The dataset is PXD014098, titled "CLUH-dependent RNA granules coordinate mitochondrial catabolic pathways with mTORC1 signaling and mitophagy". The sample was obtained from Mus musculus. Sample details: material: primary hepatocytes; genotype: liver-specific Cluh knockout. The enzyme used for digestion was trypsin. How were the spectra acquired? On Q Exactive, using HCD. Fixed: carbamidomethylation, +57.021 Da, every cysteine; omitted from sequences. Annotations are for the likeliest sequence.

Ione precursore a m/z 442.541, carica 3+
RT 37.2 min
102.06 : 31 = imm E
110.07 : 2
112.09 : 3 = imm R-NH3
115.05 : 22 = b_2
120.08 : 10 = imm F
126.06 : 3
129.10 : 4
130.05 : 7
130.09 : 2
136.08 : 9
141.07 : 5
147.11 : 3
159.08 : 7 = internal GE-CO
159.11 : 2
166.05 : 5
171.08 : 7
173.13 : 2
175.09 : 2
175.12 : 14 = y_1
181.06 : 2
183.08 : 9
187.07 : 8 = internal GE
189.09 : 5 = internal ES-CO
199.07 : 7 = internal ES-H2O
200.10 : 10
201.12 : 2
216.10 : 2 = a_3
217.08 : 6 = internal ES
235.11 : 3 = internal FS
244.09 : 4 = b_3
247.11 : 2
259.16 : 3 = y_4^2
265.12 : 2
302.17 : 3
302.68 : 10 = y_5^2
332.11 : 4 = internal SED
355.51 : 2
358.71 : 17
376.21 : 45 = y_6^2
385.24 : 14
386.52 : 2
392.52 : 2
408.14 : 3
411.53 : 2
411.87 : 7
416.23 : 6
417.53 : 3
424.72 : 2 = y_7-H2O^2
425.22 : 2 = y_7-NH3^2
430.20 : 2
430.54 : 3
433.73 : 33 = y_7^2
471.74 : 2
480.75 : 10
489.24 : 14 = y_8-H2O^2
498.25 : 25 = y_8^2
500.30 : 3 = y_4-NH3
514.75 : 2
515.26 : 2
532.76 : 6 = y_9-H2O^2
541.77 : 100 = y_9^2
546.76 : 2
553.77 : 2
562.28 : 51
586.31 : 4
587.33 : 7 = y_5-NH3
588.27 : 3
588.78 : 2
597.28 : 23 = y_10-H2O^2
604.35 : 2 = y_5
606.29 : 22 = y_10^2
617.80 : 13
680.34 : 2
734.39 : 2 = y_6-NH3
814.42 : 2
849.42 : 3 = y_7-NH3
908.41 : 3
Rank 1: GGESEDFSSVRR
Match confidence: high
Modifications: none | Chemical formula: C53H84N18O22 | Theoretical neutral mass: 1324.6008 Da | Share of listed intensity explained: 64% | Cleavages seen: 8 of 11 | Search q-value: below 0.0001 | Source protein: Acyl-CoA-binding domain-containing protein 5 (Acbd5, Q5XG73) | Taxon: Mus musculus | Measured neutral mass: 1324.601 Da | Order not shown by the fragments: S9-R11